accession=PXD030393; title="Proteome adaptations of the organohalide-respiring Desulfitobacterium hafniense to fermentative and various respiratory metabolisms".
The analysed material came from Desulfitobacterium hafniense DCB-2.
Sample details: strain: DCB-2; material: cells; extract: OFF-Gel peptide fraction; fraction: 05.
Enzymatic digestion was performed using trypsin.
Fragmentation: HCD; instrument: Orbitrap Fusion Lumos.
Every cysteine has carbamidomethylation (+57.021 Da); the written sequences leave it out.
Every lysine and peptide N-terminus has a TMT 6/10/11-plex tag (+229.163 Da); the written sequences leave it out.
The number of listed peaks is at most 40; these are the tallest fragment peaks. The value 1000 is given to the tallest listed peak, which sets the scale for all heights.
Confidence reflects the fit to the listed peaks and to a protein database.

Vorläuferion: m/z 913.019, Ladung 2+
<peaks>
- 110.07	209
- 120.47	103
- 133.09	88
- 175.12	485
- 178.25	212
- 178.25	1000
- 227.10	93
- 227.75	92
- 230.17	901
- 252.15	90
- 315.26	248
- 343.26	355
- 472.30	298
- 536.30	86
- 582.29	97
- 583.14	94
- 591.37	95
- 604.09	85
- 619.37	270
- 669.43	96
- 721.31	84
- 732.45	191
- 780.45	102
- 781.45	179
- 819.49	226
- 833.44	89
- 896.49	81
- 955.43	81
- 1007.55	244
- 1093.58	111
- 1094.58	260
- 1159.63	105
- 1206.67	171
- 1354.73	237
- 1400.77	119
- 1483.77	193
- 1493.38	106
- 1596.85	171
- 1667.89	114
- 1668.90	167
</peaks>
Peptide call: IEFLSPENLQIHR (0.99)
PTMs: only the fixed ones
Elemental formula: C80[13C]4H134N21[15N]O23
Monoisotopic mass: 1824.0097 Da
Intensity explained: 51%
Backbone bonds with an ion: 9 of 12
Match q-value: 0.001
Source protein: Uncharacterized protein (Dhaf_3409, B8FPJ5)
Protein positions: 115-127
Fragment assignments: y1 = 175.12 | y6 = 780.45 | y9 = 1093.58 | y10 = 1206.67 | b1 = 343.26 | b2 = 472.30 | b3 = 619.37 | b4 = 732.45 | b5 = 819.49 | b8 = 1159.63 | b10 = 1400.77 | y4-17 = 536.30 | a1 = 315.26 | a3 = 591.37 | internal-PENLQ = 582.29 | immonium H = 110.07 | whole tag = 230.17